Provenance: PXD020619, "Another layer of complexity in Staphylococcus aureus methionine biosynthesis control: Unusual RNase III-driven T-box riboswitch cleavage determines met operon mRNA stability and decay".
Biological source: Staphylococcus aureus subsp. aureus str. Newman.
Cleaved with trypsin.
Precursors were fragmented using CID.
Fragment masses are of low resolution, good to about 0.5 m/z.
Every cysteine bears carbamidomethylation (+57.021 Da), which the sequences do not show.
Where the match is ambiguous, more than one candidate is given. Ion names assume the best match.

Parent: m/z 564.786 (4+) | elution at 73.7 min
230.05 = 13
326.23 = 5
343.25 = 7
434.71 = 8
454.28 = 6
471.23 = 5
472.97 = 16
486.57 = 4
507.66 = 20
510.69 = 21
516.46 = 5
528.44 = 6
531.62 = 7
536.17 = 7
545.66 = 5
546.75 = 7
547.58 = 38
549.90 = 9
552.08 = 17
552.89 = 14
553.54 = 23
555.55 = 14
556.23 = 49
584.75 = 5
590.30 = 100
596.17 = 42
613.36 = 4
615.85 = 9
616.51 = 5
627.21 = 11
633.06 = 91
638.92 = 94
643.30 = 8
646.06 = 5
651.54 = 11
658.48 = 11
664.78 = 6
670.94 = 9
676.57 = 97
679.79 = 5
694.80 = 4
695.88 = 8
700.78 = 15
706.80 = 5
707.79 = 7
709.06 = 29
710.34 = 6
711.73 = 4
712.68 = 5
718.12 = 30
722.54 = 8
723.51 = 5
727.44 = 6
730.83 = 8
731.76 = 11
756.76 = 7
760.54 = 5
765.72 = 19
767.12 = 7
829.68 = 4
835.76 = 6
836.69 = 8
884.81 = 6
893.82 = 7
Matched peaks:
- 230.05: b2
- 326.23: b3-NH3
- 434.71: y11 3+
- 454.28: b4-NH3
- 472.97: y12 3+
- 510.69: y13 3+
- 549.90: y9-H2O 2+
- 553.54: y14 3+
- 596.17: y15 3+
- 615.85: y10 2+
- 638.92: y16 3+
- 651.54: y11 2+
- 676.57: y17 3+
- 709.06: y12 2+
- 710.34: b6-NH3
- 727.44: b6
- 765.72: y13 2+
Top hit: DNLQQQLDANEQKIEEGKR, probability 0.99
Formula: C92H154N30O36 | Monoisotopic mass: 2255.1142 Da | Share of listed intensity explained: 40% | Bond coverage: 8 of 18 | Residues whose order the peaks leave open: D1-N2, N10-R19